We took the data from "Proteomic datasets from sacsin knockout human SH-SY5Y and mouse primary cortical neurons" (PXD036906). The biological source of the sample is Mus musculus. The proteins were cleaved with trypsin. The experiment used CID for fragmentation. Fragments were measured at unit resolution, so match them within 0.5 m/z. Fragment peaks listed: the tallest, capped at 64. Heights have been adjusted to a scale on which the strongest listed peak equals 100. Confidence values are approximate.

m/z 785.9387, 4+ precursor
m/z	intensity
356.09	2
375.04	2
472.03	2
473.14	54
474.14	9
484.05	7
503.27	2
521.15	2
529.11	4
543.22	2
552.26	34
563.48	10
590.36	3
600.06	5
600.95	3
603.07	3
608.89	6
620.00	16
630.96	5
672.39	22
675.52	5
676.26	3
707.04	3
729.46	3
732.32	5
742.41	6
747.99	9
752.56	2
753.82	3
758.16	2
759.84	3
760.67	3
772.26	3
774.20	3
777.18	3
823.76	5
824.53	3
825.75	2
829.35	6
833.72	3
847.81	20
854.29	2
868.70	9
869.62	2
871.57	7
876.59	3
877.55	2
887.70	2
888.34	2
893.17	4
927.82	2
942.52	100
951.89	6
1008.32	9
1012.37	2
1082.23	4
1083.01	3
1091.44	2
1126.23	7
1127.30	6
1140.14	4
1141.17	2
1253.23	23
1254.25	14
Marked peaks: 620.00 (b10++), 747.99 (b12++), 1008.32 (b14++)
Hits:
* (tmt)-LLEELGAGLIQQYK(tmt)PDSNIAPEQR (prob. 0.90)
Molecular formula: C134[13C]8H232N34[15N]2O43
Mass error: -0.8 ppm
Backbone bonds with an ion: 3 of 23
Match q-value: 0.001
Protein: HEAT repeat-containing protein 6 (Heatr6, Q6P1G0)
Residues: 738-761
Species: Mus musculus
Measured neutral mass: 3139.726 Da
Order taken from the database: L1-I10, Y13-K14, P15-R24